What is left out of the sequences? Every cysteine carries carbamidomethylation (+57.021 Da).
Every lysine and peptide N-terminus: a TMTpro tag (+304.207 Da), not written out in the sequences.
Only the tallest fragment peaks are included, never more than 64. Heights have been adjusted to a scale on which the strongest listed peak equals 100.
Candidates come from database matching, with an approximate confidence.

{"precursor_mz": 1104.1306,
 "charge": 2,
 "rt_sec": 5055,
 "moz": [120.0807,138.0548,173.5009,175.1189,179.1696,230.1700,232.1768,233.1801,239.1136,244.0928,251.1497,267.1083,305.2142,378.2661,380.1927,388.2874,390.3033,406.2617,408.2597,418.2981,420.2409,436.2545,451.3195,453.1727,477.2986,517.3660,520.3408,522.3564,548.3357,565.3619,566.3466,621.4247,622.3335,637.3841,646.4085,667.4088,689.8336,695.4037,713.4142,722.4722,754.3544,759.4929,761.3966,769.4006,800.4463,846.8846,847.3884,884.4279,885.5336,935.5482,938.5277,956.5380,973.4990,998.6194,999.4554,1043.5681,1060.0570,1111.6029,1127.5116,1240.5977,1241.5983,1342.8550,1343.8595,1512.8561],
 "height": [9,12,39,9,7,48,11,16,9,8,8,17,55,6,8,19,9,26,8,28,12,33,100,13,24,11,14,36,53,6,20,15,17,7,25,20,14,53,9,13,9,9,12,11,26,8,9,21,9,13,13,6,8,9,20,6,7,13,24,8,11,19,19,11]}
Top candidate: TAAFPSSSGVLYTVAK
Conf.: near certain, 99%
Modifications: only the fixed ones | Calculated monoisotopic mass: 2206.2495 Da | Error: -1.3 ppm | Explained intensity: 39% | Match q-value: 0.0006 | Order taken from the database: P5-V10
Peak assignments: 451.3195 is y1; 305.2142 is intact tag; 548.3357 is b3; 695.4037 is b4; 522.3564 is y2; 406.2617 is b1; 477.2986 is b2; 667.4088 is a4; 621.4247 is y3; 520.3408 is a3; 722.4722 is y4; 1512.8561 is y12; 885.5336 is y5; 120.0807 is imm(F); 998.6194 is y6; 378.2661 is a1

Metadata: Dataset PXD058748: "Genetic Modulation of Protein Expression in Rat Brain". Origin (species): Rattus norvegicus. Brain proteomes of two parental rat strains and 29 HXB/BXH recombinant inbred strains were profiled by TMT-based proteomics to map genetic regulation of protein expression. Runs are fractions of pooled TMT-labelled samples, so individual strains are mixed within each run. Sample conditions: material: whole brain. The proteins had been digested by trypsin. Spectra from Orbitrap Fusion, fragmentation method HCD.